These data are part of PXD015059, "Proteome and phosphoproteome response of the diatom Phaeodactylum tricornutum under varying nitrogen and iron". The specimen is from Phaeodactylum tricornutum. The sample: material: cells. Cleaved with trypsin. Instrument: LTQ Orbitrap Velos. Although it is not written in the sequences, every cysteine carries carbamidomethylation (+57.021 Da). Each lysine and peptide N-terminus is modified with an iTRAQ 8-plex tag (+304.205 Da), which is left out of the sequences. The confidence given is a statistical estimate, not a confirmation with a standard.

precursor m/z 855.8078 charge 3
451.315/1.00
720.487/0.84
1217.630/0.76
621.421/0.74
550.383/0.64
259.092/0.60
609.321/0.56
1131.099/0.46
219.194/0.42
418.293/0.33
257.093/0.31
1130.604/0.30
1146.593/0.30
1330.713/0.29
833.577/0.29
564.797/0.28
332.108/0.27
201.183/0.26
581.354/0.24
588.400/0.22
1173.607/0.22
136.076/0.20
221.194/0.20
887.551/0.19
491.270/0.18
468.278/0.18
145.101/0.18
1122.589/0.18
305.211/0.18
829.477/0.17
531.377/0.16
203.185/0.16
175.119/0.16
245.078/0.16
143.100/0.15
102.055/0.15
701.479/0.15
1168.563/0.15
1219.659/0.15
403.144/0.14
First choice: YLFTTSEALSDEAIVAVK
Conf.: 0.99
Mods: only the fixed ones | Theoretical neutral mass: 2564.4199 Da | Error: -7.1 ppm | Cleavages seen: 11 of 17 | Species: Phaeodactylum tricornutum | Order not fixed by the main ion series: F3-T4, T5-E7, S10-A13
Identified fragments: {"immonium E": 102.06, "immonium Y": 136.08, "internal DE": 245.08, "cleaved tag": 305.21, "internal SDE": 332.11, "internal SDEA": 403.14, "y1": 451.32, "b1": 468.28, "y2": 550.38, "b2": 581.35, "y3": 621.42, "y4": 720.49, "b4": 829.48, "y5": 833.58, "b7": 1146.59, "b8": 1217.63, "b9": 1330.71}